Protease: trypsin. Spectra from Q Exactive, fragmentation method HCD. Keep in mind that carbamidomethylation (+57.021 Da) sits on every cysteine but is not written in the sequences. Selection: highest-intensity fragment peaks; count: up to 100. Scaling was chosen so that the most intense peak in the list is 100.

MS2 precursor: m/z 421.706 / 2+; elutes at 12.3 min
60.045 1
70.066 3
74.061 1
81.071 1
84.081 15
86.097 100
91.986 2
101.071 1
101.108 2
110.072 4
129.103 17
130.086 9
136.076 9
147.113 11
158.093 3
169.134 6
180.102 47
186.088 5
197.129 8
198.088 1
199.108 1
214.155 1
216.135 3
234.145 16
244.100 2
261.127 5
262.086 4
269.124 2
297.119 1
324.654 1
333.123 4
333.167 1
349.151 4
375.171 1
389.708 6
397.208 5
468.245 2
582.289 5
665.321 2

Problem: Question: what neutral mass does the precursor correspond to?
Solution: Computed: 841.397 Da. Method: (m/z − 1.00728) × 2.

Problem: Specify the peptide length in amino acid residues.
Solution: Residue count: 7.

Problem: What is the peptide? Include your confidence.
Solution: LM[Oxidation]NAYSK
Posterior probability: 0.99
Other candidates: -

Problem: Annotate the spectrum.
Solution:
y1 147.113
y2 234.145
y3 397.208
y4 468.245
y5 582.289
b2 261.127
b3 375.171
y1-H2O 129.103
y1-NH3 130.086
y2-H2O 216.135
y6-CH4SO 665.321
b2-CH4SO 197.129
parent-CH4SO++ 389.708
int. NA-CO 158.093
int. NA 186.088
int. M[Oxidation]N 262.086
int. M[Oxidation]NA 333.123
int. NAY 349.151
Imm-S 60.045
Imm-K-NH3 84.081
Imm-L/I 86.097
Imm-K 101.108
Imm-Y 136.076

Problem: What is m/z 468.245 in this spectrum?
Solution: The peak at m/z 468.245 belongs to y4, i.e. the last 4 residues (AYSK), charge 1+.

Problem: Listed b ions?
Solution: b2 and b3.

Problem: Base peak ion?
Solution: The peak at m/z 86.097 comes from Imm-L/I, that is, the immonium ion of leucine or isoleucine.

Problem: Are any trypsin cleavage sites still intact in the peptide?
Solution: Zero.